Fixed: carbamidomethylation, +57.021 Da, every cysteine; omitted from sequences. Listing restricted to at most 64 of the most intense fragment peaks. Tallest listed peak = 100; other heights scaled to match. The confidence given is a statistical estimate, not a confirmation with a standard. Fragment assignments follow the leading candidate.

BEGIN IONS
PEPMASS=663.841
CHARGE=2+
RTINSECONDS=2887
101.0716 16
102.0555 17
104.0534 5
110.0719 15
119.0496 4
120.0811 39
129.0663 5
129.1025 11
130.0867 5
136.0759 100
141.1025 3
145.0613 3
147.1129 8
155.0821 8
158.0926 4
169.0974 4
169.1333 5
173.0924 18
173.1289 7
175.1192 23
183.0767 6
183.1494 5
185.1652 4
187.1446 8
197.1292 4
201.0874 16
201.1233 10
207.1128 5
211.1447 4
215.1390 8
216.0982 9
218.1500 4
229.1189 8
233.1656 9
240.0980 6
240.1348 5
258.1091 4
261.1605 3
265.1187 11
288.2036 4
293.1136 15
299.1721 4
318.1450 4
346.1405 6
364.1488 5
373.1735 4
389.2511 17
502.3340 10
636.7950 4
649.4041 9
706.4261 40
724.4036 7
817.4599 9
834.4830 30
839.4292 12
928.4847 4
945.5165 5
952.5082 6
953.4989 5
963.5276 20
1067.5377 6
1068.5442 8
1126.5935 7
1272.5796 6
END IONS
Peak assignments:
m/z 175.12: y1 +R
m/z 288.20: y2 +L
m/z 389.25: y3 +T
m/z 502.33: y4 +I
m/z 649.40: y5 +F
m/z 706.43: y6 +G
m/z 834.48: y7 +Q
m/z 963.53: y8 +E
m/z 1126.59: y9 +Y
m/z 201.09: b2 +EA
m/z 364.15: b3 +Y
m/z 158.09: y1-NH3
m/z 817.46: y7-NH3
m/z 945.52: y8-H2O
m/z 183.08: b2-H2O
m/z 346.14: b3-H2O
m/z 102.06: a1
m/z 173.09: a2
m/z 187.14: internal IT-CO
m/z 197.13: internal IT-H2O
m/z 215.14: internal IT
m/z 233.17: internal FI-CO
m/z 240.10: internal EQ-H2O
m/z 258.11: internal EQ
m/z 261.16: internal FI
m/z 265.12: internal YE-CO
m/z 293.11: internal YE
m/z 101.07: imm(Q)
m/z 120.08: imm(F)
m/z 136.08: imm(Y)
Matches:
#1 EAYEQGFITLR: 99%
Elemental formula: C60H91N15O19 | Calculated monoisotopic mass: 1325.6616 Da | Measured neutral mass: 1325.667 Da | Order not shown by the fragments: E1-A2
Likely interfering peptide: GSIDIDYTLATR, 2+, precursor 662.84. Ions: b2 145.06, b4 373.17, y6 724.40, y7 839.43, y8 952.51, y9 1067.54

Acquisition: The proteins underwent trypsin digestion. Tandem mass spectra were obtained by HCD.